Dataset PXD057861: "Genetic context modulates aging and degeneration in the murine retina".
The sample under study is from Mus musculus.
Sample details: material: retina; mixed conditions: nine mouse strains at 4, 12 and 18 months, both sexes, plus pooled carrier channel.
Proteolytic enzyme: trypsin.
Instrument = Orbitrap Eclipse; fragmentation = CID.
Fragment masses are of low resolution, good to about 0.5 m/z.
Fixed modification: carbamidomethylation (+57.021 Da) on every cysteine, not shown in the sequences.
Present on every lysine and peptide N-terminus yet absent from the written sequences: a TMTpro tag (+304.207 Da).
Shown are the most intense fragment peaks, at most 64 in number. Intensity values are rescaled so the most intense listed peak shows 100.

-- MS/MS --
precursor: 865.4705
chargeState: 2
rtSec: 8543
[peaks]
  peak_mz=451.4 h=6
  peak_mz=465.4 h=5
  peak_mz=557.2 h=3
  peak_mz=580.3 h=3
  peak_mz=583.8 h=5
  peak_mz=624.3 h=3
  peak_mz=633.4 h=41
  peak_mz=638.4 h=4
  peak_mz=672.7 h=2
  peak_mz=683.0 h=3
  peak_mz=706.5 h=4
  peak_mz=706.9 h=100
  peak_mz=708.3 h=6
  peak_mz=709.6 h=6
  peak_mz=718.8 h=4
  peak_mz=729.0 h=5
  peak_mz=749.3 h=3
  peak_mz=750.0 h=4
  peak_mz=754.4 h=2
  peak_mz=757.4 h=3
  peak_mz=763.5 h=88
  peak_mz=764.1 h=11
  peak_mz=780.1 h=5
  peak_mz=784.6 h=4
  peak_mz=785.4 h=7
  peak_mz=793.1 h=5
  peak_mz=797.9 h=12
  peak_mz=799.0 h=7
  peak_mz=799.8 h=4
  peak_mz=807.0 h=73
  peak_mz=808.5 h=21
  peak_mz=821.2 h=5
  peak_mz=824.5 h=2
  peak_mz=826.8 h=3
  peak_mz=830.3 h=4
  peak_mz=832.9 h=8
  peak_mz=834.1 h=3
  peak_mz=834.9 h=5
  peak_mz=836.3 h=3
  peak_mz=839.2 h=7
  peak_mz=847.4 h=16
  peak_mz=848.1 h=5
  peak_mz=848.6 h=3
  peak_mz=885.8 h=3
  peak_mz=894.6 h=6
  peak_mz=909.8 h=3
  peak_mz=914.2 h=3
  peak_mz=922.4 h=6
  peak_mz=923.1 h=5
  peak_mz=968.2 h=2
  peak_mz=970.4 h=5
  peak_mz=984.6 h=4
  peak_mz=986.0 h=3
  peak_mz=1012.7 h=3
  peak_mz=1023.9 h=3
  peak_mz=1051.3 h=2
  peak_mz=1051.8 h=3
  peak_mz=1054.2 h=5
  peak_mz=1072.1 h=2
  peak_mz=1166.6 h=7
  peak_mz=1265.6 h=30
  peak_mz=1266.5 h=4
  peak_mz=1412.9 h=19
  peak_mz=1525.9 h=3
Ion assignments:
465.4  y4
638.4  b3
808.5  b5 or y7
1166.6  b8
1265.6  b9
1266.5  b9 M+1
1412.9  b10
1525.9  b11
Candidate peptides:
- GLYGINEDVFLSV, 0.90
Molecular formula: C74[13C]7H125N15[15N]2O24
Precursor mass error: +0.3 ppm
Matched intensity: 15%
Bond coverage: 5 of 12
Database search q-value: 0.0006
Protein match: L-lactate dehydrogenase A chain (Ldha, P06151)
Position in protein: 279-291
Protein's organism: Mus musculus
Cleavage: one end was not made by the enzyme